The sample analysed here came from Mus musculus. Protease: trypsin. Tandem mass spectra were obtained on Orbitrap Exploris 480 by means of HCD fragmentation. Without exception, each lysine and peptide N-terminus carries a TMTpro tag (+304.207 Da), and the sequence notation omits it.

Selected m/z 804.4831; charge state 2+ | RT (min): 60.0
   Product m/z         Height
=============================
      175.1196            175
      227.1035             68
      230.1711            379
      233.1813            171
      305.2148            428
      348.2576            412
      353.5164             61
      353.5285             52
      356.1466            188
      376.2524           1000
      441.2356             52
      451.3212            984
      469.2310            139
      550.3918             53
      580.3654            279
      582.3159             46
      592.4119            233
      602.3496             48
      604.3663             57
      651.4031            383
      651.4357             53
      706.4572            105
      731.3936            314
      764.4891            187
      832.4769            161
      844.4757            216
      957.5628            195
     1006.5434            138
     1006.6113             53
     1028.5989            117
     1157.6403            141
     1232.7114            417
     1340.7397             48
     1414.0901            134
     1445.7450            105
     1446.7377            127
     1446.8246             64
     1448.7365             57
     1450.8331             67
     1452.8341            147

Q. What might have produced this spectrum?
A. APEEILAEK
P(correct): 99%

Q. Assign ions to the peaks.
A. 376.2524 b1, 451.3212 y1, 305.2148 intact tag, 1232.7114 y8, 348.2576 a1, 651.4031 y3, 731.3936 b4, 580.3654 y2, 844.4757 b5, 957.5628 b6, 356.1466 internal PEE, 764.4891 y4, 1157.6403 b8, 469.2310 internal PEEI, 1028.5989 b7, 227.1035 internal PE, 1006.6113 y6, 602.3496 b3, 582.3159 internal PEEIL

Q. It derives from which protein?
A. Liver carboxylesterase 1 (Ces1, Q8VCC2), residues 330 to 338 (shared; other genes: 4).